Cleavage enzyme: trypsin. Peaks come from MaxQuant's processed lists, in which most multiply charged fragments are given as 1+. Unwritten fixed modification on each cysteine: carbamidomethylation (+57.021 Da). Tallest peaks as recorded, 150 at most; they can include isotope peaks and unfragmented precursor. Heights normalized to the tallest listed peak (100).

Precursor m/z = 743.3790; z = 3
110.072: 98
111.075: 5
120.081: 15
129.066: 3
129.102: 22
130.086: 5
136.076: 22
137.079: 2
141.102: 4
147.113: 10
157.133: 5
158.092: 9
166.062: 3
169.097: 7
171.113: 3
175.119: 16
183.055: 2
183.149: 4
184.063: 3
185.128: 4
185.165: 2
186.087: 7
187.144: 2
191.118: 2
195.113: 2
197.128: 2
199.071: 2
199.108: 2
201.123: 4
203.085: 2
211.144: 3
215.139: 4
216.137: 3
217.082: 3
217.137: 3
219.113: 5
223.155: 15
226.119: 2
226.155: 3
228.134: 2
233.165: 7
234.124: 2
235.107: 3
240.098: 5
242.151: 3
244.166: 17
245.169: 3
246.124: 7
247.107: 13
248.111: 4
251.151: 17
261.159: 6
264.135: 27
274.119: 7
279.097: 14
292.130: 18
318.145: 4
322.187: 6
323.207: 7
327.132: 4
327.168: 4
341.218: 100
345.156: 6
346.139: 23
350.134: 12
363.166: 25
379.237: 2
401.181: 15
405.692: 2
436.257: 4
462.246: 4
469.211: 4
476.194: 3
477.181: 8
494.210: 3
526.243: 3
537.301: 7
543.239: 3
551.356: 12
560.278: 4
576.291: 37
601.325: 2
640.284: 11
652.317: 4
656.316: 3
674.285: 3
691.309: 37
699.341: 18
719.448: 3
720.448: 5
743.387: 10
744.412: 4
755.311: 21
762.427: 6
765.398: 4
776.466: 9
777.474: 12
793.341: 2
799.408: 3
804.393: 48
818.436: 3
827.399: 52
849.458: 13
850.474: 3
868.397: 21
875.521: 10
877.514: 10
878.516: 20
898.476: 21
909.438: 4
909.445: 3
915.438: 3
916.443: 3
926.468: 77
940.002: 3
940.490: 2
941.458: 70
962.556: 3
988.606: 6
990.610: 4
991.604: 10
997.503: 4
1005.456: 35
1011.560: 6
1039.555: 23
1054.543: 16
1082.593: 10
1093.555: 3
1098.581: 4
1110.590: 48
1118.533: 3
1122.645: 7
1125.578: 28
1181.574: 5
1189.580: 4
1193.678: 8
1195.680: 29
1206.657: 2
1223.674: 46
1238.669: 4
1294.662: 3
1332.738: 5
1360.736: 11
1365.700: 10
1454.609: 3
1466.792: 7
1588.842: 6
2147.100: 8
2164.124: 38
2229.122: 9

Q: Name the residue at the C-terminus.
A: That is arginine (R).

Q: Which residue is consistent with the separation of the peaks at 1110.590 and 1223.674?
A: Observed 113.084, residue mass 113.084, matched to leucine or isoleucine (L/I).

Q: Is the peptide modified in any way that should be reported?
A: Yes. What should be reported: oxidation on M18.

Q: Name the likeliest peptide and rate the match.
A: NALREDQVIALHIDNGFM(+15.99)R, 0.99

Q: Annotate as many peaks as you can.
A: 341.22 int(QVI) | 110.07 H immonium | 926.47 b(8)+ | 941.46 y(8)-CH4SO+ | 827.40 b(7)+ | 1110.59 b(10)+ | 1223.67 b(11)+ | 576.29 y(5)-CH4SO+ | 1005.46 y(8)+ | 1195.68 a(11)+ | 1125.58 y(10)-CH4SO+ | 1039.56 b(9)+ | 898.48 a(8)+ | 868.40 y(7)+ | 755.31 y(6)+ | 699.34 b(6)+ | 175.12 y(1)+ | 1054.54 y(9)-CH4SO+ | 401.18 int(RED) | 120.08 F immonium | 640.28 y(5)+ | 1360.74 b(12)+ | 1082.59 a(10)+ | 158.09 a(2)+ | 186.09 b(2)+ | 1588.84 b(14)+ | 1011.56 a(9)+ | 322.19 int(ALH) | 111.08 H immonium 13C | 1332.74 a(12)+ | 765.40 y(13)++ | 1189.58 y(10)+ | 1238.67 y(11)-CH4SO+ | 462.25 y(4)-CH4SO+ | 909.45 b(8)-NH3+ | 1093.56 b(10)-NH3+ | 526.24 y(4)+ | 799.41 a(7)+ | 1118.53 y(9)+ | 405.69 b(7)-NH3++ | 1206.66 b(11)-NH3+

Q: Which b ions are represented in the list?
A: b2, b6, b7, b8, b9, b10, b11, b12 and b14.

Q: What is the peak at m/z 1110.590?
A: m/z 1110.590 is identified as b(10)+, representing the first 10 residues (NALREDQVIA), charge 1+.